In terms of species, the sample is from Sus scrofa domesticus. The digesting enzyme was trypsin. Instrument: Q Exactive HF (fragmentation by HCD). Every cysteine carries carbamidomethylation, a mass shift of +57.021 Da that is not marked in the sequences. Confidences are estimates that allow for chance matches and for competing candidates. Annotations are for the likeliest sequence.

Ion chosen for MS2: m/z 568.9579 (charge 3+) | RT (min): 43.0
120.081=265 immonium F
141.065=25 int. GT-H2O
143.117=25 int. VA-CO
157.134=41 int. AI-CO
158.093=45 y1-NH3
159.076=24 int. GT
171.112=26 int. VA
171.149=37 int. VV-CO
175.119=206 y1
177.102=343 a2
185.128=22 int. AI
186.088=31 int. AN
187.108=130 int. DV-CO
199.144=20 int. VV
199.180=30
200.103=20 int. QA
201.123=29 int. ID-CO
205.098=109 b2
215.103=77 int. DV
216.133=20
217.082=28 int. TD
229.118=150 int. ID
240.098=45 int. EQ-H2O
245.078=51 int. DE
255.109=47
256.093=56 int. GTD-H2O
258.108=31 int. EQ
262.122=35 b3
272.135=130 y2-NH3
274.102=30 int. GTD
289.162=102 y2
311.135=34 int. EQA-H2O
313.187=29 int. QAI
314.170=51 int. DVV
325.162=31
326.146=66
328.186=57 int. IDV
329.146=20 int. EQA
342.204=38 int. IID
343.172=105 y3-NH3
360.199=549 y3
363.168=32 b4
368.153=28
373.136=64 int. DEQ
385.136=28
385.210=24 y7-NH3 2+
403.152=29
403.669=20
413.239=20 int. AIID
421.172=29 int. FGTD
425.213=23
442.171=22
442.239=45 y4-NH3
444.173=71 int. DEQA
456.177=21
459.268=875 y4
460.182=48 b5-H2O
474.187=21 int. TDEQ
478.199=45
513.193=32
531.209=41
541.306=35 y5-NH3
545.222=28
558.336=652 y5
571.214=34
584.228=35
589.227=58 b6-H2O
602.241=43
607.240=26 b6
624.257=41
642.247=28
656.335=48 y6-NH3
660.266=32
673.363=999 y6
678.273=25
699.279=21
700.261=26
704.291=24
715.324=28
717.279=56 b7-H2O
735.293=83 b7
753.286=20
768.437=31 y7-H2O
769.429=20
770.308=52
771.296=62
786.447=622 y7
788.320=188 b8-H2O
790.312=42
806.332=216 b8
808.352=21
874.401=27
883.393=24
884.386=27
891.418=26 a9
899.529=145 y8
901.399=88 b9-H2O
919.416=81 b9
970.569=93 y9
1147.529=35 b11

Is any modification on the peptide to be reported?
No modification to report.

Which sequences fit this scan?
GFGTDEQAIIDVVANR
P(correct): 0.99

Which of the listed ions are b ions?
b2, b3, b4, b6, b7, b8, b9 and b11.

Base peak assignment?
The peak at m/z 673.363 belongs to y6, i.e. the last 6 residues (DVVANR), charge 1+.

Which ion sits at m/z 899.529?
At m/z 899.529 the ion is y8, which denotes the last 8 residues (IIDVVANR), charge 1+.